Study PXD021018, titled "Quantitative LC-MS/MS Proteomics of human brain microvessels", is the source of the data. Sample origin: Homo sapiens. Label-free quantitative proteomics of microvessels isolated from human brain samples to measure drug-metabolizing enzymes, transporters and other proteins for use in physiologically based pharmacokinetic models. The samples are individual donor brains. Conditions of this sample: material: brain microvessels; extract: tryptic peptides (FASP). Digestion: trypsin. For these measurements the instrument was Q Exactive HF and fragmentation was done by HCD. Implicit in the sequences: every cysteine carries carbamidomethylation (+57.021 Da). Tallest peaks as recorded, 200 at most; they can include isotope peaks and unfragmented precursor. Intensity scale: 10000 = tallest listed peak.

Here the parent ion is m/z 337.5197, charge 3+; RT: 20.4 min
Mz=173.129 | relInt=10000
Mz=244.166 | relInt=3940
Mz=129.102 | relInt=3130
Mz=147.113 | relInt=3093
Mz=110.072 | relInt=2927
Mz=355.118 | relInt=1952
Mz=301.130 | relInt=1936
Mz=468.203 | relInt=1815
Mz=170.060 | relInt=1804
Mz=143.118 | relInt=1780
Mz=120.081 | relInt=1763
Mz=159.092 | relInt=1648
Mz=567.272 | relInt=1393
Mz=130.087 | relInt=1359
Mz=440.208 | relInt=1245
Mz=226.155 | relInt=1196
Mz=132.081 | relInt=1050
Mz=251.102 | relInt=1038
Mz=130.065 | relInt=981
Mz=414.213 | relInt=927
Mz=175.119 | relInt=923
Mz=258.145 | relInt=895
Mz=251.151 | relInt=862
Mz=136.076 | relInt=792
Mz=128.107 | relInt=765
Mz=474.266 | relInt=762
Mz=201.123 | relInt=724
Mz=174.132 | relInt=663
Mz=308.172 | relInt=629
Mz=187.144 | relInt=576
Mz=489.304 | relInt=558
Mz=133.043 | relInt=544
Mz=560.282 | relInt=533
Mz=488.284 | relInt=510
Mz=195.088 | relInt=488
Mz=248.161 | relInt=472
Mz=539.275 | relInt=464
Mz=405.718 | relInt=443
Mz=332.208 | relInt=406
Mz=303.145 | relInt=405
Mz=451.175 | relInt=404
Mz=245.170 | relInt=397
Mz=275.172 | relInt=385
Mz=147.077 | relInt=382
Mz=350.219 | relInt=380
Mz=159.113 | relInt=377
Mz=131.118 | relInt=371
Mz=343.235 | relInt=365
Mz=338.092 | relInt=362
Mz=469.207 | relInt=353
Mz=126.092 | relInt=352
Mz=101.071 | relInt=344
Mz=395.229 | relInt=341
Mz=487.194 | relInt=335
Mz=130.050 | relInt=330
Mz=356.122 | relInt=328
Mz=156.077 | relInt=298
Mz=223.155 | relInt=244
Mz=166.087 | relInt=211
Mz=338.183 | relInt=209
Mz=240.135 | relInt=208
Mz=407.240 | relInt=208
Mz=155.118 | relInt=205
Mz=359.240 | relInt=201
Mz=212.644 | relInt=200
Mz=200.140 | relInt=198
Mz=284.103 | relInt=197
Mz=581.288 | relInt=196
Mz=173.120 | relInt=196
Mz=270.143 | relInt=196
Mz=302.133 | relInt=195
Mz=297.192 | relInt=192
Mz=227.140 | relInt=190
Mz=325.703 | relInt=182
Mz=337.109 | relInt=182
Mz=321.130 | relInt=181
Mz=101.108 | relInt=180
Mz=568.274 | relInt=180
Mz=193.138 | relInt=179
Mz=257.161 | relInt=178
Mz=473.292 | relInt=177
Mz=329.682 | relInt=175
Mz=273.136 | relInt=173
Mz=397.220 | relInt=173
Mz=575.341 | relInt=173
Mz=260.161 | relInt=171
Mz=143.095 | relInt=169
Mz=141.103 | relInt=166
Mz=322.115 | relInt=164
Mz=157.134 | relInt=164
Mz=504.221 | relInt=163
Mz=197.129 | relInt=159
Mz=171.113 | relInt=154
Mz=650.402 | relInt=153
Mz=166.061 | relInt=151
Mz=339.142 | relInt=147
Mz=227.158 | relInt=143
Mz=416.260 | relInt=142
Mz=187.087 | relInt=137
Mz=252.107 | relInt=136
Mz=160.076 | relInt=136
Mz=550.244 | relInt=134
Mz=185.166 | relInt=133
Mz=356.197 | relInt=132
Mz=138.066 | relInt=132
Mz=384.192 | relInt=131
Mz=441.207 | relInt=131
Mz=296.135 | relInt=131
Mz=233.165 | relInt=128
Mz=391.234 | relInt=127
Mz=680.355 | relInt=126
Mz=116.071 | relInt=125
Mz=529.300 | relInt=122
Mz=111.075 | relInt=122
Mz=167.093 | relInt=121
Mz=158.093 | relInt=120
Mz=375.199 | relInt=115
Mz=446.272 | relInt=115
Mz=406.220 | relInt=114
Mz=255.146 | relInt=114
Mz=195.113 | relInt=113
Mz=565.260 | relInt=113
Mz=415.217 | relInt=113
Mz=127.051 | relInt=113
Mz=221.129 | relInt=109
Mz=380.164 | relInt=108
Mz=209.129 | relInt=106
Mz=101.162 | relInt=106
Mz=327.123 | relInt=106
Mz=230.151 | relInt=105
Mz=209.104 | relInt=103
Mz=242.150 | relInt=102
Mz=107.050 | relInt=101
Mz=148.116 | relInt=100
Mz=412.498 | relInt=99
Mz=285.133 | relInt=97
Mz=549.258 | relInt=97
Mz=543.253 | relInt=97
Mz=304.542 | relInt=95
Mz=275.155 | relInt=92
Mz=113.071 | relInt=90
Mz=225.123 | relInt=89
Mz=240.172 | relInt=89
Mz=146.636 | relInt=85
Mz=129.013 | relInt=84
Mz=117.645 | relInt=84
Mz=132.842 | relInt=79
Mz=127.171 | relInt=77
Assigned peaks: 101.108 K immonium, 110.072 H immonium, 111.075 H immonium 13C, 129.102 y1-H2O+, 130.087 y1-NH3+, 133.043 C(cam) immonium, 147.113 y1+, 148.116 y1+ 13C, 173.129 a2+, 174.132 a2+ 13C, 201.123 b2+, 226.155 y2-H2O+, 227.140 y2-NH3+, 227.158 y2-H2O+ 13C, 244.166 y2+, 245.170 y2+ 13C, 297.192 y5++, 308.172 internal-GHL, 325.703 y6++, 343.235 y3+, 350.219 internal-HLV, 355.118 internal-CGH, 356.122 internal-CGH 13C, 405.718 y7++, 406.220 y7++ 13C, 407.240 internal-GHLV, 468.203 internal-LCGH, 469.207 internal-LCGH 13C, 650.402 y6+
Ranking:
* SLCGHLVPK (99%)
PTMs: only the fixed ones
Formula: C44H75N13O12S
Mass error: -0.6 ppm
Backbone bonds with an ion: 6 of 8
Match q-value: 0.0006
Species: Homo sapiens
Neutral mass: 1009.537 Da
Peptide ends: one end was not made by the enzyme